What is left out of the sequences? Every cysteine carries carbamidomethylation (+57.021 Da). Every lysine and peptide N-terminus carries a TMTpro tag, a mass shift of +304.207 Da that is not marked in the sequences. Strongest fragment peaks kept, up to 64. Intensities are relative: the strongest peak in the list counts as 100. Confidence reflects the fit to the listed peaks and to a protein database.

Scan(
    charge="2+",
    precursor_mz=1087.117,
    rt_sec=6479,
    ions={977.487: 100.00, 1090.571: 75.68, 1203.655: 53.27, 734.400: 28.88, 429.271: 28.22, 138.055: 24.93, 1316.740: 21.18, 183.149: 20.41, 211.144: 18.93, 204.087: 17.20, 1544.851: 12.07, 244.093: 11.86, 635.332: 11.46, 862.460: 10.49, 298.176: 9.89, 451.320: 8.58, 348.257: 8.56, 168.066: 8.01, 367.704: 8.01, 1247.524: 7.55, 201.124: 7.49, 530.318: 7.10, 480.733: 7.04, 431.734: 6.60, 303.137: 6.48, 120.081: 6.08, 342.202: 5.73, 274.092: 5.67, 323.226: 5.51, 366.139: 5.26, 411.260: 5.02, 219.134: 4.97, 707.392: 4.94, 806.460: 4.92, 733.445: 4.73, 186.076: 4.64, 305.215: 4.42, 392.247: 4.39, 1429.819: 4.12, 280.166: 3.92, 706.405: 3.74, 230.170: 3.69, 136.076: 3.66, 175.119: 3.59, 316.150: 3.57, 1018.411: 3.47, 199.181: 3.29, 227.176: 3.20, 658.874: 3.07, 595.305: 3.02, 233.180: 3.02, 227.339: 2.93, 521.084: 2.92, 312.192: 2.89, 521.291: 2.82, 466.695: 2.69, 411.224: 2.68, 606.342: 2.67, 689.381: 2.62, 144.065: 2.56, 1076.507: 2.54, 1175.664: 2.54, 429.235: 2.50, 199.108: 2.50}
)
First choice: SENVQDLLLLDVTPLSL - secure, 99%
Calculated mass: 2172.2214 Da | Order taken from the database: P14-L15, S16-L17
Identified fragments:
mz,ion
219.134,y2+
429.271,y4+
530.318,y5+
392.247,b1+
521.291,b2+
635.332,b3+
734.400,b4+
862.460,b5+
977.487,b6+
1090.571,b7+
1203.655,b8+
1316.740,b9+
1429.819,b10+
1544.851,b11+
201.124,y2-H2O+
411.260,y4-H2O+
706.405,a4+
1175.664,a8+
183.149,PL-CO internal
199.108,TP internal
199.181,LL-CO internal
211.144,PL internal
227.176,LL internal
244.093,EN internal
280.166,VTP-H2O internal
298.176,VTP internal
312.192,TPL internal
316.150,DVT internal
342.202,DLL internal
429.235,LDVT internal
305.215,intact tag

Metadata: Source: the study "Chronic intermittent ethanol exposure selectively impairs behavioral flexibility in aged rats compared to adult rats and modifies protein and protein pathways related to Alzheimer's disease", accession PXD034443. Taxonomy: Rattus norvegicus. Recorded for this sample: material: hippocampus; time: aged (70 weeks old at start); tmt mix: ethanol gavage and water gavage rats; fraction: 1. Enzyme: trypsin. Data were collected on Q Exactive HF.